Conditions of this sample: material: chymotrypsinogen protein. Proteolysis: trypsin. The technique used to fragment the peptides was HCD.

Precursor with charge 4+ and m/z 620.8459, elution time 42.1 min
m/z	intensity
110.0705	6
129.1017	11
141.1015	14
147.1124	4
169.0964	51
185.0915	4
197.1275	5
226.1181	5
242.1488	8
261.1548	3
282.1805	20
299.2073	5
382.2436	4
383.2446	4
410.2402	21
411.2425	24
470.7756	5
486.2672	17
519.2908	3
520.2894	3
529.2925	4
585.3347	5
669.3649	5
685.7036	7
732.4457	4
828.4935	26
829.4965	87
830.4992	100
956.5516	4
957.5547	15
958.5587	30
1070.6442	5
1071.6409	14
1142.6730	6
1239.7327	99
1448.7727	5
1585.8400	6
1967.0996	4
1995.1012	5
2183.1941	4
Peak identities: 486.2672 is y4, 129.1017 is y1-H2O, 685.7036 is y17³⁺, 1585.8400 is y13, 110.0705 is immonium H, 1995.1012 is b17, 585.3347 is y5, 1448.7727 is y12, 2183.1941 is y18, 147.1124 is y1, 1967.0996 is a17, 529.2925 is y13³⁺, 185.0915 is b2, 261.1548 is y2
Candidate sequences: {"[Acetyl]-AALKDQLIHNLLKEEHVPQNK": "highly likely, 90%"}
Matched intensity: 13%
Precursor neutral mass: 2479.354 Da